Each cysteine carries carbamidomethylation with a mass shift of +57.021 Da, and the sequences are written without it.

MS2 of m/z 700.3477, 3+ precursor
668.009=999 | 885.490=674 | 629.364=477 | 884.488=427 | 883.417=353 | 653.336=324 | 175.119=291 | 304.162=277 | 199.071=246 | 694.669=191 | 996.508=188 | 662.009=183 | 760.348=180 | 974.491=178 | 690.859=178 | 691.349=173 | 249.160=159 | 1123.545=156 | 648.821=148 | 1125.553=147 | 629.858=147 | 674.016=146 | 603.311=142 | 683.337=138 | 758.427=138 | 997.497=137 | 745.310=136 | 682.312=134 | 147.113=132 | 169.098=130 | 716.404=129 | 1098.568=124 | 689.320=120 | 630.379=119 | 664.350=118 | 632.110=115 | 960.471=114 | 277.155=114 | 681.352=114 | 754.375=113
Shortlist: no peptide assigned
Measured neutral mass: 2098.021 Da

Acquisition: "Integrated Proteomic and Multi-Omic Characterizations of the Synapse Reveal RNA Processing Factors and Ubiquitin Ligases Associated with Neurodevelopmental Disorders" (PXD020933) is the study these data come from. Organisms in this study: Homo sapiens and Mus musculus. Conditions of this sample: strain: hiPSC-derived induced neurons; material: induced neurons; time: 3 weeks; extract: postsynaptic density fraction. Digestion: trypsin. Instrument and fragmentation method: Q Exactive, HCD.